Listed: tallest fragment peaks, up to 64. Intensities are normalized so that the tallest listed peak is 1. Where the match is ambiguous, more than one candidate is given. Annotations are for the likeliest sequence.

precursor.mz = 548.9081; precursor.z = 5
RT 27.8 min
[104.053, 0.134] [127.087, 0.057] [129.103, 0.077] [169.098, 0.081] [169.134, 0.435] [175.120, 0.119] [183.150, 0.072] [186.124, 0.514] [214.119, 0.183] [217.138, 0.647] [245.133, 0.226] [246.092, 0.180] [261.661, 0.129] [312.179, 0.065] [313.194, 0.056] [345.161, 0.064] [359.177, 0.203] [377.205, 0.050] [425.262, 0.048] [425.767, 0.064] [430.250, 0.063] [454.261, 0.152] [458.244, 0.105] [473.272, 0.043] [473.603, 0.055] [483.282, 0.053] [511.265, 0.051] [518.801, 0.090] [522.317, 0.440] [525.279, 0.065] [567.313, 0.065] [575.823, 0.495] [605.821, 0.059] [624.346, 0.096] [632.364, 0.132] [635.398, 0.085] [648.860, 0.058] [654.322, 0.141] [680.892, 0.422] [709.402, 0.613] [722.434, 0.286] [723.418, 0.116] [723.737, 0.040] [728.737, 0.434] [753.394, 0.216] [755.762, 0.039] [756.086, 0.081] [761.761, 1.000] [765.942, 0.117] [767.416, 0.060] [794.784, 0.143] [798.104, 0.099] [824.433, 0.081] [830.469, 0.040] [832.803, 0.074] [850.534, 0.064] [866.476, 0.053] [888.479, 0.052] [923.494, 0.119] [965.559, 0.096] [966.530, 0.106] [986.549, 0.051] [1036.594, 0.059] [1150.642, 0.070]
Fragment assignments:
y21+++	761.761
a2	217.138
y13++	709.402
int. NV-CO	186.124
y10++	575.823
y4	522.317
y20+++	728.737
y12++	680.892
y6	722.434
b2	245.133
b3	359.177
int. NV	214.119
int. MN	246.092
y12+++	454.261
y22+++	794.784
imm M	104.053
y11++	632.364
y4++	261.661
y1	175.120
y14++	765.942
b4	458.244
y8	965.559
y9++	518.801
y5	635.398
y23+++	832.803
y10	1150.642
y10-NH3++	567.313
y2	312.179
y7++	425.767
int. MNV	345.161
y7	850.534
a4	430.250
y9	1036.594
b11++	605.821
y13+++ isotope	473.603
y8++	483.282
b17++	888.479
b7-NH3++	377.205
y3	425.262
y13+++	473.272
y15++	830.469
Peptide call: IMNVVGRPVDELGPINADKSLPIHR (prob. 0.99)
Mods: none
Formula: C120H202N36O35S
Calculated monoisotopic mass: 2739.4854 Da
Mass error: +6.8 ppm
Explained intensity: 78%
Bond coverage: 19 of 24
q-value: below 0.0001
Protein: ATP synthase subunit beta (atpD, Q72E04)
Protein positions: 94-118
Organism: Nitratidesulfovibrio vulgaris
Residues the ladder does not order: I1-M2, G6-D10

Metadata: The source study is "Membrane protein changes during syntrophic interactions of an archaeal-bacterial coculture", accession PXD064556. Species listed for the study: Nitratidesulfovibrio vulgaris str. Hildenborough and Methanococcus maripaludis S2. Protease: trypsin. Measured on Orbitrap Exploris 480 (HCD).